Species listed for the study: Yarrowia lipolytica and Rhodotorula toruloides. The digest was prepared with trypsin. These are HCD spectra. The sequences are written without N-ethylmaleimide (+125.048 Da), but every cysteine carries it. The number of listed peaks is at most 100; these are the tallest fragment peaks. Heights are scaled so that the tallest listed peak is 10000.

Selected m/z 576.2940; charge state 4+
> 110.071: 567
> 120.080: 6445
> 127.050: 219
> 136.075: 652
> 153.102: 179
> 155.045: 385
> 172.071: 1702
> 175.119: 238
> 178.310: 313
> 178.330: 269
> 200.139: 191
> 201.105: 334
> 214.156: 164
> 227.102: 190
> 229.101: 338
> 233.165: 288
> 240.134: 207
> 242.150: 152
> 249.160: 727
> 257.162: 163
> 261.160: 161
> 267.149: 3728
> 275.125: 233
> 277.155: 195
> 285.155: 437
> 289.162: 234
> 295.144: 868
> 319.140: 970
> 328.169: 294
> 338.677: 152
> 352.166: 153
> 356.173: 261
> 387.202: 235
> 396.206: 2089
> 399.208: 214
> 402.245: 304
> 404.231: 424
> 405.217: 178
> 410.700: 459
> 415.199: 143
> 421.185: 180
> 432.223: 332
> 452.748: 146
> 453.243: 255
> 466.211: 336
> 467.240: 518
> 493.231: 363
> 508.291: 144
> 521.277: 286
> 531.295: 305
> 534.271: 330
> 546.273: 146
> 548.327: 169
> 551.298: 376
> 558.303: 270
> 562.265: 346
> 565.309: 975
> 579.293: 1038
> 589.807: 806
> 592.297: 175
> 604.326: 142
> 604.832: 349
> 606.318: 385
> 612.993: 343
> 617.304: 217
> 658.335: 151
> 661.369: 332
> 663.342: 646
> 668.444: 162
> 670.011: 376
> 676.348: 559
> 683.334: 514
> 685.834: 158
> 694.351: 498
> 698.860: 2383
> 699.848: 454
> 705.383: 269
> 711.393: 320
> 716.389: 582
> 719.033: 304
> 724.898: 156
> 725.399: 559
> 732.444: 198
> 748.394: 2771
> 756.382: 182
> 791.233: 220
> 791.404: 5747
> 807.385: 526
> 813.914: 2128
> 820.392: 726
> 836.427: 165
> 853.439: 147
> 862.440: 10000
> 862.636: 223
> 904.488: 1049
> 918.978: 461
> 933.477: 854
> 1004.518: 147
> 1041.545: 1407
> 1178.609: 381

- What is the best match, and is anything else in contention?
  FFGNLPMVAFHHIPEYLNR (prob. 0.99)

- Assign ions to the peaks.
  110.07 is immonium H | 120.08 is immonium F | 136.08 is immonium Y | 172.07 is internal GN | 175.12 is y1 | 201.11 is internal PM-CO | 227.10 is internal PE | 229.10 is internal PM | 249.16 is internal YL-CO | 267.15 is a2 | 275.13 is internal HH | 277.16 is internal YL | 285.16 is internal GNL | 289.16 is y2 | 295.14 is b2 | 319.14 is internal FGN | 328.17 is internal PMV | 338.68 is y5-H2O++ | 352.17 is b3 | 356.17 is internal AFH | 387.20 is y6-H2O++ | 396.21 is y6++ | 399.21 is internal PMVA | 402.25 is y3 | 432.22 is internal FGNL | 452.75 is y7++ | 466.21 is b4 | 493.23 is internal AFHH | 521.28 is y8++ | 546.27 is internal PMVAF | 551.30 is a5 | 562.27 is b5-NH3 | 565.31 is y4 | 579.29 is b5 | 589.81 is y9++ | 612.99 is y15+++ | 658.34 is b6-H2O | 663.34 is y10++ | 670.01 is y17+++ | 676.35 is b6 | 683.33 is internal PMVAFH | 694.35 is y5 | 698.86 is y11++ | 699.85 is b12++ | 719.03 is y18+++ | 748.39 is y12++ | 756.38 is b13++ | 791.40 is y6 | 807.39 is b7 | 813.91 is y13++ | 853.44 is y14-H2O++ | 862.44 is y14++ | 904.49 is y7 | 918.98 is y15++ | 1004.52 is y17++ | 1041.55 is y8 | 1178.61 is y9

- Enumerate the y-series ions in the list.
  y1, y2, y3, y4, y5, y6, y7, y8, y9, y10, y11, y12, y13, y14, y15, y17 and y18.

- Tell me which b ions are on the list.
  b2, b3, b4, b5, b6, b7, b12 and b13.